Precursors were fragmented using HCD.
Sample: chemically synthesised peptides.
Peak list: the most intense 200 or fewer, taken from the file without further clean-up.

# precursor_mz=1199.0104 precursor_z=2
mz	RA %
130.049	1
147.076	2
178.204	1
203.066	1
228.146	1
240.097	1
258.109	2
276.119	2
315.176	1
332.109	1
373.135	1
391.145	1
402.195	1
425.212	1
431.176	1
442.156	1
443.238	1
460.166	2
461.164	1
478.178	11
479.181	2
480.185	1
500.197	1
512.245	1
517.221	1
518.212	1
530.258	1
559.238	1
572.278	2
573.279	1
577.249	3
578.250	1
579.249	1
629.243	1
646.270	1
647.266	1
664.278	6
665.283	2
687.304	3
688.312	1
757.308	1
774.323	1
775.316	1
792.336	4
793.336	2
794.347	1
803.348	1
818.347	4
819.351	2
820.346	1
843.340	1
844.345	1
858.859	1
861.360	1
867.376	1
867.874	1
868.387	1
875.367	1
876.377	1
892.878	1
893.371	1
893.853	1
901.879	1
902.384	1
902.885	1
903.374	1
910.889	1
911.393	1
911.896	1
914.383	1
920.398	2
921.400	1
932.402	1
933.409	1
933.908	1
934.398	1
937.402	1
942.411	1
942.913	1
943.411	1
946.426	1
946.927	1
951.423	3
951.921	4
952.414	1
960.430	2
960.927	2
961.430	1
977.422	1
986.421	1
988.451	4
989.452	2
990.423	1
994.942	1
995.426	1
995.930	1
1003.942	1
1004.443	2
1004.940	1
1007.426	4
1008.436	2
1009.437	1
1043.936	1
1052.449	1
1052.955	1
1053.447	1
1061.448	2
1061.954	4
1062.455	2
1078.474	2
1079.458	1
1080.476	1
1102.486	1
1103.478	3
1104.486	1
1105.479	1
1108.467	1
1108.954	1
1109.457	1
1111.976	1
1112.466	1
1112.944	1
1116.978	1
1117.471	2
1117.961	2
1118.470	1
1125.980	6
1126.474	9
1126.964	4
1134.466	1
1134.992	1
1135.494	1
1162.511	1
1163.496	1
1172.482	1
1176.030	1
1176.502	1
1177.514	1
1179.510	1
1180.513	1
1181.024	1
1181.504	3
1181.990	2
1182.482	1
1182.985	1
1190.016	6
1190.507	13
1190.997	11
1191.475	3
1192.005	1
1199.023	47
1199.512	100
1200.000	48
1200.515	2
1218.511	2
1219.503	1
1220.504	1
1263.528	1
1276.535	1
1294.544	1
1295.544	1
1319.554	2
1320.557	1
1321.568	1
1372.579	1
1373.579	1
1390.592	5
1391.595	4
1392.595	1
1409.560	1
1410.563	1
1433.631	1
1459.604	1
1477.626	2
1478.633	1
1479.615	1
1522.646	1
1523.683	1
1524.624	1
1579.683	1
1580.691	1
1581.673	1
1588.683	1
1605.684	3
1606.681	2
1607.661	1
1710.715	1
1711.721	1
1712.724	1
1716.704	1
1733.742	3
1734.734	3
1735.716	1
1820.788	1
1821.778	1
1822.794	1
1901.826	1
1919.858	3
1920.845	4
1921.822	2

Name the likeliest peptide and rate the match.
RASQEDMGLDDTASQQSVSDEQ [high]

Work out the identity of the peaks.
130.049 = y1-NH3+, 147.076 = y1+, 203.066 = internal-SD, 228.146 = b2+, 258.109 = y2-H2O+, 276.119 = y2+, 315.176 = b3+, 332.109 = internal-DDT, 373.135 = y3-H2O+, 391.145 = y3+, 431.176 = internal-VSDE, 443.238 = b4+, 460.166 = y4-H2O+, 478.178 = y4+, 479.181 = y4+ isotope, 480.185 = y4+ 2nd isotope, 559.238 = y5-H2O+, 572.278 = b5+, 573.279 = b5+ isotope, 577.249 = y5+, 578.250 = y5+ isotope, 579.249 = y5+ 2nd isotope, 646.270 = y6-H2O+, 664.278 = y6+, 665.283 = y6+ isotope, 687.304 = b6+, 688.312 = b6+ isotope, 774.323 = y7-H2O+, 775.316 = y7-NH3+, 792.336 = y7+, 793.336 = y7+ isotope, 803.348 = b15++, 818.347 = b7+, 819.351 = b7+ isotope, 858.859 = b16-NH3++, 867.376 = b16++, 867.874 = b16++ isotope, 875.367 = b8+, 876.377 = b8+ isotope, 901.879 = b17-H2O++, 902.384 = b17-H2O++ isotope, 902.885 = b17-H2O++ 2nd isotope, 903.374 = y8-NH3+, 910.889 = b17++, 911.393 = b17++ isotope, 911.896 = b17++ 2nd isotope, 920.398 = y8+, 921.400 = y8+ isotope, 951.423 = b18-H2O++, 951.921 = b18-H2O++ isotope, 952.414 = b18-H2O++ 2nd isotope, 960.430 = b18++, 960.927 = b18++ isotope, 961.430 = b18++ 2nd isotope, 988.451 = b9+, 989.452 = b9+ isotope, 994.942 = b19-H2O++, 995.426 = b19-NH3++, 995.930 = b19-NH3++ isotope, 1003.942 = b19++, 1004.443 = b19++ isotope, 1004.940 = b19++ 2nd isotope, 1007.426 = y9+, 1008.436 = y9+ isotope, 1009.437 = y9+ 2nd isotope, 1052.449 = b20-H2O++, 1052.955 = b20-NH3++, 1061.448 = b20++, 1061.954 = b20++ isotope, 1062.455 = b20++ 2nd isotope, 1078.474 = y10+, 1103.478 = b10+, 1104.486 = b10+ isotope, 1116.978 = b21-H2O++, 1117.471 = b21-NH3++, 1125.980 = b21++, 1126.474 = b21++ isotope, 1179.510 = y11+, 1180.513 = y11+ isotope, 1190.016 = precursor-H2O++, 1190.507 = precursor-NH3++, 1218.511 = b11+, 1276.535 = y12-H2O+, 1294.544 = y12+, 1295.544 = y12+ isotope, 1319.554 = b12+, 1320.557 = b12+ isotope, 1321.568 = b12+ 2nd isotope, 1372.579 = b13-H2O+, 1373.579 = b13-H2O+ isotope, 1390.592 = b13+, 1391.595 = b13+ isotope, 1392.595 = b13+ 2nd isotope, 1409.560 = y13+, 1410.563 = y13+ isotope, 1459.604 = b14-H2O+, 1477.626 = b14+, 1478.633 = b14+ isotope, 1522.646 = y14+, 1579.683 = y15+, 1580.691 = y15+ isotope, 1605.684 = b15+, 1606.681 = b15+ isotope, 1710.715 = y16+, 1711.721 = y16+ isotope, 1712.724 = y16+ 2nd isotope, 1716.704 = b16-NH3+, 1733.742 = b16+, 1734.734 = b16+ isotope, 1820.788 = b17+, 1821.778 = b17+ isotope, 1822.794 = b17+ 2nd isotope, 1901.826 = b18-H2O+, 1919.858 = b18+, 1920.845 = b18+ isotope

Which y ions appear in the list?
y1, y2, y3, y4, y5, y6, y7, y8, y9, y10, y11, y12, y13, y14, y15 and y16.

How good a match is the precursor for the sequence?
Expected m/z 1199.0090; deviation +1.2 ppm.